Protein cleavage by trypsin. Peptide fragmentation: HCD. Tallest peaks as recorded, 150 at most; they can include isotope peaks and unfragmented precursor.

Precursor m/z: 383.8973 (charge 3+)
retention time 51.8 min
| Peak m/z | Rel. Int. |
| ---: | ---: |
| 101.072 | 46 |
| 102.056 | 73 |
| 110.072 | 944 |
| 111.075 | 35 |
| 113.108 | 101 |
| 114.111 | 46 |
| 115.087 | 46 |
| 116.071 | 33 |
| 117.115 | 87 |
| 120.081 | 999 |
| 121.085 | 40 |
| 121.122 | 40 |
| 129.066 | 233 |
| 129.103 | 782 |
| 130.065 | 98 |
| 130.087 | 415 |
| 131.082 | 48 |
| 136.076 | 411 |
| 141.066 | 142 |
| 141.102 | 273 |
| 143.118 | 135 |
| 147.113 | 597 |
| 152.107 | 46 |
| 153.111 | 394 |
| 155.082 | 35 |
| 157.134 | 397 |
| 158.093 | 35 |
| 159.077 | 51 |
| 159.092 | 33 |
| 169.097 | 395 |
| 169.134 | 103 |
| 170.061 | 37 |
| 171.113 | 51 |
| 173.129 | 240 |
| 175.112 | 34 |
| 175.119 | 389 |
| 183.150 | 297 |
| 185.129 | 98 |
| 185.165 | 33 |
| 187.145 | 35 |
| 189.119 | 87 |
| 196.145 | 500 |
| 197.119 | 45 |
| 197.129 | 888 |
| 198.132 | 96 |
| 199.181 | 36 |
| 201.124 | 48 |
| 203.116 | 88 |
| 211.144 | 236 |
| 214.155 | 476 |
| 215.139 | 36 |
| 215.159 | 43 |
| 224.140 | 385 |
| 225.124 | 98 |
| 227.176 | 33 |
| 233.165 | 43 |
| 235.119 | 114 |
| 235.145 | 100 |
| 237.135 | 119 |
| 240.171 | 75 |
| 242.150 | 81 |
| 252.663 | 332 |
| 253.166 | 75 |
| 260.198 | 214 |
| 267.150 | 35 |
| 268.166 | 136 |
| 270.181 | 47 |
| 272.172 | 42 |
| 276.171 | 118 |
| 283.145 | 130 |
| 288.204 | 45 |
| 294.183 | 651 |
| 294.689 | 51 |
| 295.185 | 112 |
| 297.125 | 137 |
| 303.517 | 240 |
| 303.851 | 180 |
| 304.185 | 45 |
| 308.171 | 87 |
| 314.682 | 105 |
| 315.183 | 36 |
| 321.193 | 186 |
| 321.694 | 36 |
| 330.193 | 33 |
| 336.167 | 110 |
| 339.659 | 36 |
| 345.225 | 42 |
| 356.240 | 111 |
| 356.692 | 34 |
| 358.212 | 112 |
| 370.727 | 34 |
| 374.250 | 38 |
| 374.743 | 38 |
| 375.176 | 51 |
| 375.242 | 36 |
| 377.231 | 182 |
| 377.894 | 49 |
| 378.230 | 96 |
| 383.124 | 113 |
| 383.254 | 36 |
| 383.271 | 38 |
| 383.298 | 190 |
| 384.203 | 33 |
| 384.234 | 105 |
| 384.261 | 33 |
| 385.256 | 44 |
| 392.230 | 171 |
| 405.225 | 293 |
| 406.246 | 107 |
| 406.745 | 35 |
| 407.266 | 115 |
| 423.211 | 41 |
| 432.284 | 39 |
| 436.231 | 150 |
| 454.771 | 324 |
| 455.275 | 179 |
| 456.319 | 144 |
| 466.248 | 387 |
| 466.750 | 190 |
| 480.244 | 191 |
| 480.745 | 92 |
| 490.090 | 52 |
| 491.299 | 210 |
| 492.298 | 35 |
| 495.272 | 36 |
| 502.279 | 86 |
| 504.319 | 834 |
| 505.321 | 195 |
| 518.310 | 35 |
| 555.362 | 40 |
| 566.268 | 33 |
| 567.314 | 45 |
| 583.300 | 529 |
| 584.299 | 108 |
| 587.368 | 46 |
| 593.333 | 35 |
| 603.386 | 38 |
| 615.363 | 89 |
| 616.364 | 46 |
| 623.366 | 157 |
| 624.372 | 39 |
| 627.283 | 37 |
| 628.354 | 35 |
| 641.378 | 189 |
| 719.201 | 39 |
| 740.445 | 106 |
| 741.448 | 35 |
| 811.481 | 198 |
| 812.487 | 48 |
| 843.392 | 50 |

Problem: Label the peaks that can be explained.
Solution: {"101.072": "a1", "110.072": "Imm-H", "111.075": "Imm-H M+1", "120.081": "Imm-F", "121.085": "Imm-F M+1", "129.103": "y1-H2O", "130.087": "y1-NH3", "147.113": "y1", "214.155": "a2", "215.159": "a2 M+1", "224.140": "b2-H2O", "225.124": "b2-NH3", "242.150": "b2", "252.663": "y4^2", "253.166": "y4^2 M+1", "268.166": "int. PAV", "276.171": "y2-H2O", "294.183": "y2", "295.185": "y2 M+1", "303.517": "y8^3", "303.851": "y8^3 M+1", "304.185": "y8^3 M+2", "308.171": "int. AVH", "314.682": "b6-H2O^2", "315.183": "b6-H2O^2 M+1", "321.193": "y5^2", "321.694": "y5^2 M+1", "358.212": "int. PIF", "370.727": "y6^2", "377.894": "precursor-H2O^3", "392.230": "b4-H2O", "405.225": "int. PAVH", "406.246": "y7^2", "406.745": "y7^2 M+1", "407.266": "y3", "454.771": "y8^2", "455.275": "y8^2 M+1", "491.299": "b5-H2O", "492.298": "b5-H2O M+1", "495.272": "int. HPIF", "502.279": "int. PAVHP", "504.319": "y4", "505.321": "y4 M+1", "615.363": "int. PAVHPI", "616.364": "int. PAVHPI M+1", "628.354": "b6-H2O", "641.378": "y5", "740.445": "y6", "741.448": "y6 M+1", "811.481": "y7", "812.487": "y7 M+1"}

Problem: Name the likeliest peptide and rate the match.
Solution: QLPAVHPIFK
Estimated confidence: 99%
Runners-up: none in contention